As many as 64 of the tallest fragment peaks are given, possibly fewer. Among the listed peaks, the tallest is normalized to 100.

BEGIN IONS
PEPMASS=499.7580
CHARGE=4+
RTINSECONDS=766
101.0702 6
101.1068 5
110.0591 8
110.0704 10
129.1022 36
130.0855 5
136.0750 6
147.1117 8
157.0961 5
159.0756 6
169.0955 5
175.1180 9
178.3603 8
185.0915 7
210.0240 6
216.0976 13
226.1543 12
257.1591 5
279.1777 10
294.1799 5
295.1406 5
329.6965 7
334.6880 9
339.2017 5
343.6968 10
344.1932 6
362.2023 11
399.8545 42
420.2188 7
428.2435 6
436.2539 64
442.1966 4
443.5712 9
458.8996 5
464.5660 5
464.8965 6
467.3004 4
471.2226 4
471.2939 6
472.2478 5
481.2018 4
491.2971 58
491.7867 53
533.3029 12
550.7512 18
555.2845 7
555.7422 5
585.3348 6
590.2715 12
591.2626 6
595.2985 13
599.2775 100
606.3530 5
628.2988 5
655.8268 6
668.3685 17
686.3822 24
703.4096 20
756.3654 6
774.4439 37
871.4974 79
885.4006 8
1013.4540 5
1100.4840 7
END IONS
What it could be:
- SQKQITIPSQEQEHSQK (confident)
Modifications: none
Chemical formula: C83H138N26O31
Precursor error: +0.4 ppm
Share of listed intensity explained: 44%
Cleavages seen: 13 of 16
Organism: Homo sapiens
Peak labels: [(101.0702, "imm. Q"), (101.1068, "imm. K"), (110.0704, "imm. H"), (129.1022, "y1-H2O"), (130.0855, "y1-NH3"), (147.1117, "y1"), (216.0976, "b2"), (257.1591, "y2-H2O"), (334.6880, "b6-H2O++"), (343.6968, "b6++"), (344.1932, "b3"), (362.2023, "y3"), (399.8545, "y10+++"), (471.2226, "y12+++"), (471.2939, "internal KQIT"), (472.2478, "b4"), (550.7512, "y9++"), (585.3348, "b5"), (590.2715, "y10-H2O++"), (599.2775, "y10++"), (628.2988, "y5"), (655.8268, "y11++"), (668.3685, "b6-H2O"), (686.3822, "b6"), (756.3654, "y6"), (885.4006, "y7"), (1013.4540, "y8"), (1100.4840, "y9")]
Probably mixed in: KPAGLISASR (2+, m/z 500.30): y1 175.1180, b2 226.1543, y4 420.2188, b5 467.3004, y5 533.3029, y7 703.4096, y8 774.4439, y9 871.4974

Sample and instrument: Source species: Homo sapiens. Digestion protease: trypsin. Spectra were acquired on Orbitrap Fusion Lumos.